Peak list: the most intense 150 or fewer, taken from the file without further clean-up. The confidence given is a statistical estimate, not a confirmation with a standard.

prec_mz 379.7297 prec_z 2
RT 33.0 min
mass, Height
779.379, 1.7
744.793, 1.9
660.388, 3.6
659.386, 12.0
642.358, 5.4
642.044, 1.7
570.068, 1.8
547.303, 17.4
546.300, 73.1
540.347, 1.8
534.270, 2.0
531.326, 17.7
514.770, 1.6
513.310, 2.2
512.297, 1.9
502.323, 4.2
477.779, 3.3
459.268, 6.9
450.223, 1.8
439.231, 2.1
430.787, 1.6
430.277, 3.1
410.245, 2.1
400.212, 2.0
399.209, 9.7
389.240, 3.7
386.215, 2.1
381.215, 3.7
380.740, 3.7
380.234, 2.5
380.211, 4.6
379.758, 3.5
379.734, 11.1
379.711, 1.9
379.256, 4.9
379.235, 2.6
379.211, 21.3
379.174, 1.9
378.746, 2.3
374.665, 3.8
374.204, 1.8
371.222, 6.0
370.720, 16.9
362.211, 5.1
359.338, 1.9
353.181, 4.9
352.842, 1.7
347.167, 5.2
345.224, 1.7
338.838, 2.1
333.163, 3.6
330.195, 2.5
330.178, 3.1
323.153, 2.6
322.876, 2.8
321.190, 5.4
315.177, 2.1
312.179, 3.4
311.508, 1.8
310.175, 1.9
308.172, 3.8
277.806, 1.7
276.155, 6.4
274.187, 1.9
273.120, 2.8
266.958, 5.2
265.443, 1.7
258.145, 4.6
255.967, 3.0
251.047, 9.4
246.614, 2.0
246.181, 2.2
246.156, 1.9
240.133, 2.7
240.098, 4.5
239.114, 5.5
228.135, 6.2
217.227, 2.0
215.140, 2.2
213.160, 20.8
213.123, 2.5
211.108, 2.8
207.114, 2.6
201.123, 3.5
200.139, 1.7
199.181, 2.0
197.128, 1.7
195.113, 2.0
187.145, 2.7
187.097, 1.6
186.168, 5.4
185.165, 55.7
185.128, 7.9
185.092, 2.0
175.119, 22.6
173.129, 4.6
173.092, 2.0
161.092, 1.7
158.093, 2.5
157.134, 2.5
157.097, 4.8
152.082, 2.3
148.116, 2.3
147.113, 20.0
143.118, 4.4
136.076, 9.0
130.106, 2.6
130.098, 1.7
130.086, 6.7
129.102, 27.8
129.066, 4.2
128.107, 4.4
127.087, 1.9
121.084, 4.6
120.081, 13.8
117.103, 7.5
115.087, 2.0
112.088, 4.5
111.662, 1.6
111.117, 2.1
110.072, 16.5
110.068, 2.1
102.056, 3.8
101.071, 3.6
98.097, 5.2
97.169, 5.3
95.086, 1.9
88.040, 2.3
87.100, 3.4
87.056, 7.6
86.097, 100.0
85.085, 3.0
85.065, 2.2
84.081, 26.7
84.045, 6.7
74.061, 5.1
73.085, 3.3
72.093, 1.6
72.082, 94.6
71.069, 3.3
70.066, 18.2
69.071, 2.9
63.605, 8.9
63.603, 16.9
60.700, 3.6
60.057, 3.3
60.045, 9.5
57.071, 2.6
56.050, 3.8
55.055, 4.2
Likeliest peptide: VLSNAVR [85%]
Modifications: none
Molecular formula: C32H59N11O10
Precursor mass error: +0.3 ppm
Matched intensity: 45%
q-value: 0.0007
Protein: Kinesin-like protein costa (cos, O16844)
Organism: Drosophila melanogaster
Explained peaks: 60.045 -> imm(S) | 72.082 -> imm(V) | 73.085 -> imm(V) M+1 | 86.097 -> imm(L/I) | 87.056 -> imm(N) | 87.100 -> imm(L/I) M+1 | 112.088 -> imm(R-NH3) | 158.093 -> y1-NH3 | 173.129 -> int LS-CO | 175.119 -> y1 | 185.165 -> a2 | 186.168 -> a2 M+1 | 201.123 -> int LS | 213.160 -> b2 | 273.120 -> int SNA | 274.187 -> y2 | 321.190 -> y6-H2O++ | 330.195 -> y6++ | 345.224 -> y3 | 459.268 -> y4 | 546.300 -> y5 | 547.303 -> y5 M+1 | 642.358 -> y6-NH3 | 659.386 -> y6 | 660.388 -> y6 M+1

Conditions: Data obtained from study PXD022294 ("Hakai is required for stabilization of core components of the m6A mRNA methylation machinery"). The sample under study is from Drosophila melanogaster. Enzymatic digestion was performed using trypsin. Fragment spectra were generated by HCD and measured on Q Exactive Plus.